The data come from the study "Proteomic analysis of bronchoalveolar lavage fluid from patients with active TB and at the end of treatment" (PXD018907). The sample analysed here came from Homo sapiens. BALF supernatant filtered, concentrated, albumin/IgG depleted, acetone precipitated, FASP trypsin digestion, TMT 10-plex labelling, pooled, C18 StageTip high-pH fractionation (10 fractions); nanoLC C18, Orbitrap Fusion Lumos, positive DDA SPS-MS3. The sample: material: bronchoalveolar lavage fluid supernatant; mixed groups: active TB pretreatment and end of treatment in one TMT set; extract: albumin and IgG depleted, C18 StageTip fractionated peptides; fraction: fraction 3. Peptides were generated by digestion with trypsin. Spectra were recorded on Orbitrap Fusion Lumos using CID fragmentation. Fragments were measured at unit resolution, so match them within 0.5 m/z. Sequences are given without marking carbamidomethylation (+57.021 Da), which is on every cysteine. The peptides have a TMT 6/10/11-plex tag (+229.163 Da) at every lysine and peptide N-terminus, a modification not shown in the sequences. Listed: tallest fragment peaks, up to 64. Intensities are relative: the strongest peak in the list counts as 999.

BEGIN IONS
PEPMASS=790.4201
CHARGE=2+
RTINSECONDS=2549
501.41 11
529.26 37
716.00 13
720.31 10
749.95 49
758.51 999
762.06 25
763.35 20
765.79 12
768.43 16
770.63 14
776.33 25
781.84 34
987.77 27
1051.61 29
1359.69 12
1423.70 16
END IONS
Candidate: GNQP[+15.9949]GLTMCK
Est. probability: 0.25
Competing matches: GNQPGLTM[+15.9949]CK (0.05)
Precursor neutral mass: 1578.826 Da
Peak assignments (best match):
m/z 501.41: a3
m/z 529.26: b3
m/z 768.43: y4
m/z 1051.61: y7